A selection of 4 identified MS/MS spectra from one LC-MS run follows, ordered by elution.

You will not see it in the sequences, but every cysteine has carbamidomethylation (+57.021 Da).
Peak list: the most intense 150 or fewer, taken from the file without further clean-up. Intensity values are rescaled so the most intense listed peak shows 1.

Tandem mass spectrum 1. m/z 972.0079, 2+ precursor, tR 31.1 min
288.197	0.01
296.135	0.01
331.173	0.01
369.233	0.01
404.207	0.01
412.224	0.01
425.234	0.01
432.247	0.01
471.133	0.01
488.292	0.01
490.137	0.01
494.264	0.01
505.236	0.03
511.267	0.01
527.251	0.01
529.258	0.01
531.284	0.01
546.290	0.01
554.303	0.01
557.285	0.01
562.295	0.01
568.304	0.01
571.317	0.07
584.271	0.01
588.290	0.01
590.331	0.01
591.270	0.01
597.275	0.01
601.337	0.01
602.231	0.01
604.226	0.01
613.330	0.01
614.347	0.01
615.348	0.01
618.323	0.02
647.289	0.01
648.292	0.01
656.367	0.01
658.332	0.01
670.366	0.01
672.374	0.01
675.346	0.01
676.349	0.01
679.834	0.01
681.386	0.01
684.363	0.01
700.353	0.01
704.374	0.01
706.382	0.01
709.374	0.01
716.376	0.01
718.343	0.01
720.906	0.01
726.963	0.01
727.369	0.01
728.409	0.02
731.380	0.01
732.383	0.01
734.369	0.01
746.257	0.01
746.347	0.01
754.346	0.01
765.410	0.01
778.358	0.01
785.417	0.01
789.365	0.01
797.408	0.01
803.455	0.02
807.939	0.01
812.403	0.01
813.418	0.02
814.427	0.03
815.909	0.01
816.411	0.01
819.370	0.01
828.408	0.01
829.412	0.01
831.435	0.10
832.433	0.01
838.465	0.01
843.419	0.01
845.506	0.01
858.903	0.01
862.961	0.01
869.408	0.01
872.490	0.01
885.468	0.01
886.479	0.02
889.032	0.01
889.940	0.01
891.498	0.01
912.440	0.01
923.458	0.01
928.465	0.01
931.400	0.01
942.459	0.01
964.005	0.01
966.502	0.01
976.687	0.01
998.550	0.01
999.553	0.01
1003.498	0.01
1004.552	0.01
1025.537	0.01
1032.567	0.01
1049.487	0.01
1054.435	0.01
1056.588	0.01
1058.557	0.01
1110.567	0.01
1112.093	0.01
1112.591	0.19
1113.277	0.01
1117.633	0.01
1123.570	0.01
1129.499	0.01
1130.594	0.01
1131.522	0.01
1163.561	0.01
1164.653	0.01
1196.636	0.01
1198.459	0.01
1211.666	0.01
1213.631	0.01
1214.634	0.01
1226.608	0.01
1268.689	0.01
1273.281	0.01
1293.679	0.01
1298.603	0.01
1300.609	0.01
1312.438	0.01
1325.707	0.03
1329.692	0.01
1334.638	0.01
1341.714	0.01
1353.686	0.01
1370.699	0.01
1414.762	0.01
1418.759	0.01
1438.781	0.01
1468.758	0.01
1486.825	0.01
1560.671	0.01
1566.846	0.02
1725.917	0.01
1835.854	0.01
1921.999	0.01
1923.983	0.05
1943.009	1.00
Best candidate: FATGQIGGVPGSSLGPIEAGK (good, 90%)
Modified residues: none | Calculated monoisotopic mass: 1942.0160 Da | Precursor mass error: -7.6 ppm
Annotation: 1943.01 precursor | 1112.59 y_12 | 831.44 b_9 | 1325.71 y_15 | 505.24 b_5 | 618.32 b_6 | 1566.85 y_17 | 813.42 b_9-H2O | 862.96 y_19++ | 675.35 b_7 | 614.35 y_6 | 1268.69 y_14 | 676.35 b_7 M+1 | 1211.67 y_13 | 1438.78 y_16 | 590.33 a_6 | 615.35 y_6 M+1 | 832.43 b_9 M+1

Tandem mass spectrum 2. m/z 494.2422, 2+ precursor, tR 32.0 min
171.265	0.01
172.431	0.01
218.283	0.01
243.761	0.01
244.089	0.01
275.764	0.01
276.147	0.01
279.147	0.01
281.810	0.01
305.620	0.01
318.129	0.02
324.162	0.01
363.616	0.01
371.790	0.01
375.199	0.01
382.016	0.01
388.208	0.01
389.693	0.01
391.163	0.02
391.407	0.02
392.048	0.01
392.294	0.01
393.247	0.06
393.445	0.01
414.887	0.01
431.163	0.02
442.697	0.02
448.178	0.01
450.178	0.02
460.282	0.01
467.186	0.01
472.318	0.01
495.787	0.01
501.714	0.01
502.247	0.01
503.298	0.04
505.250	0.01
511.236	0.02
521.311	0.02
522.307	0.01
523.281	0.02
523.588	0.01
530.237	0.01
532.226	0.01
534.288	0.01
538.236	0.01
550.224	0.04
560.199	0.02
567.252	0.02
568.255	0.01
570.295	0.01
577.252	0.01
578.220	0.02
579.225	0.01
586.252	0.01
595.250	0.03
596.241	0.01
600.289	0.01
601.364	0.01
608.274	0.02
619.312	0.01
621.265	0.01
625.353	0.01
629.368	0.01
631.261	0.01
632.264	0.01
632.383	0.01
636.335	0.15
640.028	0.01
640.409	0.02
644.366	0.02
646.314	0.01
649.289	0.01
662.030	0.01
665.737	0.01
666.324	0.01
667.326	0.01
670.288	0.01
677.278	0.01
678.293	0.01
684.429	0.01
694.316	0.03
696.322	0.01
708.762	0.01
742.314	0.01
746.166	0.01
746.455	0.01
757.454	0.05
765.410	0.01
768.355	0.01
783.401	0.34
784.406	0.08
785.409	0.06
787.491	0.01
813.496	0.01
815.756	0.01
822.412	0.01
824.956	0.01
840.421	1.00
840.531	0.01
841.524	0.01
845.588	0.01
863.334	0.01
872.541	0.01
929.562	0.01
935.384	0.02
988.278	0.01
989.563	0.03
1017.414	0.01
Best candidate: FGFDQFVK (firm, 99%)
Modified residues: none | Calculated monoisotopic mass: 986.4862 Da | Precursor mass error: -16.5 ppm
Annotation: 840.42 y_7 | 783.40 y_6 | 636.34 y_5 | 784.41 y_6 M+1 | 785.41 y_6 M+2 | 393.25 y_3 | 503.30 y_4-H2O | 595.25 b_5 | 521.31 y_4 | 567.25 a_5 | 391.16 internal FDQ | 578.22 b_5-NH3 | 822.41 y_7-H2O | 448.18 internal GFDQ | 467.19 b_4 | 375.20 internal QFV | 568.26 a_5 M+1 | 619.31 y_5-NH3 | 742.31 b_6 | 579.23 b_5-NH3 M+1

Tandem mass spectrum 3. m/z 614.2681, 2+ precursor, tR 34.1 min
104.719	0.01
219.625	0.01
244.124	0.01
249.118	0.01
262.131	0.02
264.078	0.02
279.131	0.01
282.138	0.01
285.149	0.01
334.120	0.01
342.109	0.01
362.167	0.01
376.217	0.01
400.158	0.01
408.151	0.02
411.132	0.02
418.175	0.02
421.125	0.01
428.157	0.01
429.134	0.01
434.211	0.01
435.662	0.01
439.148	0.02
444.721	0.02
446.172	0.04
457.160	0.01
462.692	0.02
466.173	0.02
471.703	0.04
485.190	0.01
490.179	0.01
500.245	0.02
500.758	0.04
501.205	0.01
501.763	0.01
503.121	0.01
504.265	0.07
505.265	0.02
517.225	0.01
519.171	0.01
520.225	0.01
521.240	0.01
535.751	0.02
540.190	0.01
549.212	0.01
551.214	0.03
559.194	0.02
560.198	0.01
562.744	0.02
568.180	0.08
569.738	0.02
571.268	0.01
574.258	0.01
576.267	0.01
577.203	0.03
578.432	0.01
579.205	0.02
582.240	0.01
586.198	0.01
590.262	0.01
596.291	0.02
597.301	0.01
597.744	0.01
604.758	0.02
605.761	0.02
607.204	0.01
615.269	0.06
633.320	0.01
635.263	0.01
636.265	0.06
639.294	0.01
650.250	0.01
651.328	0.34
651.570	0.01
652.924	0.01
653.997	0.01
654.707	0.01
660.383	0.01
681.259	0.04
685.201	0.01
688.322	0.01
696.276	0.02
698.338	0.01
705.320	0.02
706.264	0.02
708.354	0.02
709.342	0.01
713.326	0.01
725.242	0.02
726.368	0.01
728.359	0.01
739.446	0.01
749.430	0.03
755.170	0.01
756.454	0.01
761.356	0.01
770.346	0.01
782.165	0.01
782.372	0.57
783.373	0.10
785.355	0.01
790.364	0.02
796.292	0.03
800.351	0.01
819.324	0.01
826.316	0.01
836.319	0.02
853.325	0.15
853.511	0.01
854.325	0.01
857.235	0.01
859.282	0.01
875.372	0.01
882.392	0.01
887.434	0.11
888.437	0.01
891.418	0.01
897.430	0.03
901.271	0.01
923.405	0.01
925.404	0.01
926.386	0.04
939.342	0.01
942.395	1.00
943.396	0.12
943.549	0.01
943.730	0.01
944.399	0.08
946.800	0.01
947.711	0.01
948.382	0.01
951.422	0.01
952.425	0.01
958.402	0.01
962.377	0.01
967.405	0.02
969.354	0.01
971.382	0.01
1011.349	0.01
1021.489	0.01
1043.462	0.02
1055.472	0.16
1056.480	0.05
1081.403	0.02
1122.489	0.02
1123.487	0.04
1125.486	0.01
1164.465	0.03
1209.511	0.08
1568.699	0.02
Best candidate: DGLCMFEIDK (firm, 99%)
Modified residues: only the fixed ones | Calculated monoisotopic mass: 1226.5311 Da | Precursor mass error: -7.7 ppm
Annotation: 942.40 y_7 | 782.37 y_6 | 651.33 y_5 | 1055.47 y_8 | 853.33 b_7 | 943.40 y_7 M+1 | 783.37 y_6 M+1 | 944.40 y_7 M+2 | 504.27 y_4 | 1056.48 y_8 M+1 | 446.17 b_4 | 471.70 y_7++ | 577.20 b_5 | 418.18 a_4 | 559.19 b_5-H2O | 505.27 y_4 M+1 | 706.26 b_6-H2O | 462.69 y_7-H2O++ | 549.21 a_5 | 428.16 b_4-H2O | 948.38 b_8-H2O | 560.20 b_5-H2O M+1 | 854.33 b_7 M+1 | 244.12 y_2-H2O | 521.24 internal MFEI | 633.32 y_5-H2O

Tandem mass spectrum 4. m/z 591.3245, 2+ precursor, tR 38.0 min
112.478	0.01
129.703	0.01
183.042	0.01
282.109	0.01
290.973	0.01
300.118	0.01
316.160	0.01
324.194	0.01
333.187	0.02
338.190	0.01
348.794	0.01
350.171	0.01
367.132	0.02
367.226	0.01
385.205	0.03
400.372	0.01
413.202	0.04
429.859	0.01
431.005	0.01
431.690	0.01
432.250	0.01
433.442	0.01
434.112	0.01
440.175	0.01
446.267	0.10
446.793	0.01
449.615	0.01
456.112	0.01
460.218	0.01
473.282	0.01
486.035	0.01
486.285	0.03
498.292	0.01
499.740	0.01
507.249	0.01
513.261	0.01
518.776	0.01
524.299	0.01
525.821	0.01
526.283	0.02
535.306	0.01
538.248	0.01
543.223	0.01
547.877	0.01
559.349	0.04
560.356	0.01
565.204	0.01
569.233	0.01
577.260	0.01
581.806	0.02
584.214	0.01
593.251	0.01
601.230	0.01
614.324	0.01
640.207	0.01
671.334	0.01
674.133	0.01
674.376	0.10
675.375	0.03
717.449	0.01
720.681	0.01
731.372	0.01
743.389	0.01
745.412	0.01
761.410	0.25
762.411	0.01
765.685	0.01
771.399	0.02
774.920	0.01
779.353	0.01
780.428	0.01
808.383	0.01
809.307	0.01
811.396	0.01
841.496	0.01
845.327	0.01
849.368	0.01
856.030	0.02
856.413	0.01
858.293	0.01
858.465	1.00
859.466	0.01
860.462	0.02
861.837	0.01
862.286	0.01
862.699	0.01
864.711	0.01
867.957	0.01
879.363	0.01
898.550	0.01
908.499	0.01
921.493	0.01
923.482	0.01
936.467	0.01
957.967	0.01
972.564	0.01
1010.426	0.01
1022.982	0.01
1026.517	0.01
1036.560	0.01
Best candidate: [-17.0265]-QVIPSDILSAR (firm, 99%)
Modified residues: cyclisation to pyroglutamate on the N-terminus | Calculated monoisotopic mass: 1180.6452 Da | Precursor mass error: -9.1 ppm
Annotation: 858.47 y_8 | 761.41 y_7 | 674.38 y_6 | 446.27 y_4 | 559.35 y_5 | 413.20 internal IPSD | 486.29 y_9++ | 675.38 y_6 M+1 | 526.28 internal PSDIL | 333.19 y_3 | 859.47 y_8 M+1 | 316.16 y_3-NH3 | 762.41 y_7 M+1 | 743.39 y_7-H2O | 560.36 y_5 M+1 | 300.12 internal PSD | 324.19 b_3 | 282.11 internal PSD-H2O

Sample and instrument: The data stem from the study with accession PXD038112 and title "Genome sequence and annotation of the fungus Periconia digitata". Species: Periconia digitata. Mycelium ground in liquid nitrogen, sequential Tris/NaCl/urea/guanidine extraction, reduction, alkylation, trypsin digestion, C18 cleanup; nanoUHPLC timsTOF Pro PASEF DDA, Aurora C18 column, 57 min gradient. Conditions of this sample: strain: Y3 (CNCM I-4278); material: mycelium. The peptides result from digestion with trypsin. Data acquired on timsTOF Pro.